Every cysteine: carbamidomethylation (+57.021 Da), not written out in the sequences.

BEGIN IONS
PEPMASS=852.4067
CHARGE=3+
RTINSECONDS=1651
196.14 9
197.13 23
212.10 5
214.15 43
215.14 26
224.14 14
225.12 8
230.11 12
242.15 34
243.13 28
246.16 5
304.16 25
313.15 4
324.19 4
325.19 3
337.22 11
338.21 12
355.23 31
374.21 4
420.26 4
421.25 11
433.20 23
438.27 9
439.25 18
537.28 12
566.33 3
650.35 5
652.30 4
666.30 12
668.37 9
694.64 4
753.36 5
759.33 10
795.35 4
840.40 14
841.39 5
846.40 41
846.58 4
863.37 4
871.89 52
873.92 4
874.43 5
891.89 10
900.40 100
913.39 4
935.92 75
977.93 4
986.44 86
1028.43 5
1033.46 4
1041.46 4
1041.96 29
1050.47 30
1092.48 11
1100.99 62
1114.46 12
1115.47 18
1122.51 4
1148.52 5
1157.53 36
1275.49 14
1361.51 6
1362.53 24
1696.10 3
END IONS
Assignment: QLLTQTAGPGAGEQAGAGNREDEER [90%]
Formula: C102H167N35O42; Precursor mass error: -1.0 ppm; Share of listed intensity explained: 81%; Bond coverage: 11 of 24; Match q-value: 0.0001; Residues whose order the peaks leave open: Q1-L2, P9-A11, G12-E13, Q14-D22, E24-R25
Explained peaks: y18²⁺ at 900.40 | y20²⁺ at 986.44 | y19²⁺ at 935.92 | y22²⁺ at 1100.99 | y17²⁺ at 871.89 | a2 at 214.15 | precursor-H2O³⁺ at 846.40 | y23²⁺ at 1157.53 | b2 at 242.15 | b3 at 355.23 | y21²⁺ at 1050.47 | y21-NH3²⁺ at 1041.96 | int. LT at 215.14 | y2 at 304.16 | int. LT-H2O at 197.13 | y3 at 433.20 | b4-NH3 at 439.25 | y10-NH3 at 1115.47 | b2-H2O at 224.14 | b3-NH3 at 338.21 | int. TQ at 230.11 | y12²⁺ at 666.30 | y22-NH3²⁺ at 1092.48 | b3-H2O at 337.22 | y14²⁺ at 759.33 | y18-NH3²⁺ at 891.89 | b6-NH3 at 668.37 | b4-H2O at 438.27 | b2-NH3 at 225.12 | int. GPG at 212.10 | y23-H2O²⁺ at 1148.52 | y21-H2O²⁺ at 1041.46 | y20-NH3²⁺ at 977.93 | y17-NH3²⁺ at 863.37 | b5-H2O at 566.33
Looks chimeric with: ELVSCSNCTDYQAR (2+, m/z 851.86): b2 at 243.13 | y2 at 246.16 | y3 at 374.21 | y4 at 537.28 | y5 at 652.30 | y6 at 753.36 | y7 at 913.39 | y9 at 1114.46 | y11 at 1361.51

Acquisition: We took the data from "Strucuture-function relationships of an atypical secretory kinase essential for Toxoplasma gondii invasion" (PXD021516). Sample species: Toxoplasma gondii GT1. Toxoplasma gondii tachyzoites with the rhoptry kinase RON13 knocked down were compared with parental parasites. RON4 was immunoprecipitated and analysed by mass spectrometry to study the RON complex. The study aims to show how RON13 affects phosphorylation and invasion. The peptides result from digestion with trypsin. Analysis was carried out on Q Exactive Plus.